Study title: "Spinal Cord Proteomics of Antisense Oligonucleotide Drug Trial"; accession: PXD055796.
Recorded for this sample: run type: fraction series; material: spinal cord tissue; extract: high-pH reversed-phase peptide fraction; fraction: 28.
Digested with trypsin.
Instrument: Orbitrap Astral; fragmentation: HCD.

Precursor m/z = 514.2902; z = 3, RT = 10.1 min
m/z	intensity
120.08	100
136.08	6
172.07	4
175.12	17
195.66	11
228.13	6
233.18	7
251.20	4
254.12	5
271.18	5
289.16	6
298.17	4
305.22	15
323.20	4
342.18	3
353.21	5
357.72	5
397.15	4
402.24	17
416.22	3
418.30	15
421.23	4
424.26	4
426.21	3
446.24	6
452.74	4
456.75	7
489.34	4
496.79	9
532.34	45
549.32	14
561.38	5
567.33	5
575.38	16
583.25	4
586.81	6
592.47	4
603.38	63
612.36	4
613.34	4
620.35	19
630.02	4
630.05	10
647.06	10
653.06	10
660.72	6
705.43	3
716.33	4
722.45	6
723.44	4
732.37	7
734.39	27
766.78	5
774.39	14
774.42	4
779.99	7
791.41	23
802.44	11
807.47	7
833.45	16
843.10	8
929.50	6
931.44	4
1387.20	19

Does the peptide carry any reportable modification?
Yes. Modification list: a TMTpro tag on the N-terminus.

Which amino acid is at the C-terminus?
The residue is arginine (R).

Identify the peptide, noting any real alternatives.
{"(+304.21)-LNAFGNAFLNR": 0.99}

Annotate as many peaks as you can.
175.12 y1, 289.16 y2, 402.24 y3, 549.32 y4, 620.35 y5, 734.39 y6, 791.41 y7, 418.30 b1, 532.34 b2, 603.38 b3, 807.47 b5, 774.39 y7-NH3, 575.38 a3, 172.07 internal-GN, 228.13 internal-LN, 446.24 internal-NAFL, 120.08 immonium F, 305.22 whole tag

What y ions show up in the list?
y1, y2, y3, y4, y5, y6 and y7.

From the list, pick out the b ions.
b1, b2, b3 and b5.

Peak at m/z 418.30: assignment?
The annotation at m/z 418.30 is b1, which stands for the first residue (L), charge 1+.

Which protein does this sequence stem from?
EH domain-containing protein 3 (EHD3, Q9NZN3), residues 125 to 135; it is shared, with other genes numbering 1.